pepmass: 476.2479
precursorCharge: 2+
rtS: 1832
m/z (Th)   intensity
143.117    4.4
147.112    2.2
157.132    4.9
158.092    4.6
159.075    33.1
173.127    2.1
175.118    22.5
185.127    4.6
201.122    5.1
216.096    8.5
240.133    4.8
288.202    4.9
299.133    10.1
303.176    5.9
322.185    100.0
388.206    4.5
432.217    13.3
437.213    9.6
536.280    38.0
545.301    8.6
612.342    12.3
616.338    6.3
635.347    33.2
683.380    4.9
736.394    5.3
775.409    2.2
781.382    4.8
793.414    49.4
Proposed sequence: SAGTVVDFR (99%)
Modified residues: none
Elemental formula: C41H66N12O14
Calculated mass: 950.4821 Da
Share of listed intensity explained: 80%
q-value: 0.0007
Annotated peaks: 158.09 y1-NH3; 159.08 b2; 173.13 internal-TV-CO; 175.12 y1; 201.12 internal-TV; 216.10 b3; 299.13 b4-H2O; 322.19 y2; 388.21 y7-H2O++; 437.21 y3; 536.28 y4; 635.35 y5; 736.39 y6; 775.41 y7-H2O; 793.41 y7

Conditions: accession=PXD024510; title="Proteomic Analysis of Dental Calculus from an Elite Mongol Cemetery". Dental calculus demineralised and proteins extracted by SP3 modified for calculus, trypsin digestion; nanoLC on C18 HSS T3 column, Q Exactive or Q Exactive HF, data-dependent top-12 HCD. Sample conditions: organism: Homo sapiens; material: dental calculus (archaeological); extract: SP3 protein extraction, trypsin digest. Proteins were subjected to digestion with trypsin.